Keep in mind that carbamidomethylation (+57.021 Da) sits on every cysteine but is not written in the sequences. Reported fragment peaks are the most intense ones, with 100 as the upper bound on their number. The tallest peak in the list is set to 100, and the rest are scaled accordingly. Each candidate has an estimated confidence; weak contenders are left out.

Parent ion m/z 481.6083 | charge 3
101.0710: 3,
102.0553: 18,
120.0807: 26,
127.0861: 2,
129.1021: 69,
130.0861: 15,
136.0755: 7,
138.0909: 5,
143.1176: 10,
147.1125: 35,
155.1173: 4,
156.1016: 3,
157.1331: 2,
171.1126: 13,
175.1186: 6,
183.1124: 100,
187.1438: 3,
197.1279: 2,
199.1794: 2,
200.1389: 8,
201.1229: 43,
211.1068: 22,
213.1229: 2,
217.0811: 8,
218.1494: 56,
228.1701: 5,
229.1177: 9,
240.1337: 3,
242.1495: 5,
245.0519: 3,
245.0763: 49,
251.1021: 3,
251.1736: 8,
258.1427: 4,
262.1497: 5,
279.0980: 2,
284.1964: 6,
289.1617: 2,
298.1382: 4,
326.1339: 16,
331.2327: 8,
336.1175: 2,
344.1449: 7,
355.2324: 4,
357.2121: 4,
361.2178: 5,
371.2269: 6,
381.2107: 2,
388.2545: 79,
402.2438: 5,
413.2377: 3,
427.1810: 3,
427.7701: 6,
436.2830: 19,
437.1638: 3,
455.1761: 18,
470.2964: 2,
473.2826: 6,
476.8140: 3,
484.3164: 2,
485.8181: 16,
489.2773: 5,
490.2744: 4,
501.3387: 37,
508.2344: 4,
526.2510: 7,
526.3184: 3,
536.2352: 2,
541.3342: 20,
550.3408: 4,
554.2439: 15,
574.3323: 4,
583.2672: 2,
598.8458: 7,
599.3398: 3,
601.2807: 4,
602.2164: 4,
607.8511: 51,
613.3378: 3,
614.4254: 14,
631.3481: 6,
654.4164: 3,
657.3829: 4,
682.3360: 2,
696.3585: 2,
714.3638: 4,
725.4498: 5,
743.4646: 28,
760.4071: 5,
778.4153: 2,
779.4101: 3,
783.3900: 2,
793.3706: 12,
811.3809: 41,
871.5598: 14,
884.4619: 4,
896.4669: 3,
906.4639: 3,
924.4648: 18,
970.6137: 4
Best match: EVDEVKELLGIAK (0.99)
Modifications: none
Molecular formula: C64H111N15O22
Monoisotopic mass: 1441.8028 Da
Intensity explained: 74%
Cleavages seen: 12 of 12
Labelled peaks: 147.1125 [y1], 218.1494 [y2], 331.2327 [y3], 388.2545 [y4], 501.3387 [y5], 251.1736 [y5^2], 614.4254 [y6], 743.4646 [y7], 871.5598 [y8], 436.2830 [y8^2], 485.8181 [y9^2], 550.3408 [y10^2], 607.8511 [y11^2], 657.3829 [y12^2], 229.1177 [b2], 344.1449 [b3], 613.3378 [b11^2], 129.1021 [y1-H2O], 130.0861 [y1-NH3], 200.1389 [y2-H2O], 371.2269 [y4-NH3], 484.3164 [y5-NH3], 725.4498 [y7-H2O], 427.7701 [y8-NH3^2], 476.8140 [y9-H2O^2], 541.3342 [y10-H2O^2], 598.8458 [y11-H2O^2], 599.3398 [y11-NH3^2], 211.1068 [b2-H2O], 326.1339 [b3-H2O], 455.1761 [b4-H2O], 554.2439 [b5-H2O], 682.3360 [b6-H2O], 811.3809 [b7-H2O], 924.4648 [b8-H2O], 102.0553 [a1], 201.1229 [a2], 143.1176 [int. LG-CO], 171.1126 [int. LG], 217.0811 [int. DE-CO], 228.1701 [int. VK], 240.1337 [int. KE-H2O], 242.1495 [int. GIA], 245.0763 [int. DE], 258.1427 [int. KE], 284.1964 [int. LLG], 355.2324 [int. LGIA], 357.2121 [int. EVK], 413.2377 [int. ELLG], 470.2964 [int. VKEL]

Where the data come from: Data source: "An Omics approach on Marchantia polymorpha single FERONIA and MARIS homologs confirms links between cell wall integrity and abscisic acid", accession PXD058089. Sample origin: Marchantia polymorpha. Conditions of this sample: run type: fraction series; material: thallus with rhizoids; pooled conditions: Tak-1, Tak-2, Mpfer-1, Mpmri-1; extract: strong cation exchange fractionation; fraction: SCX fraction 7. Digestion of the proteins employed trypsin. Peptides were fragmented with HCD and the spectra were recorded on Q Exactive Plus.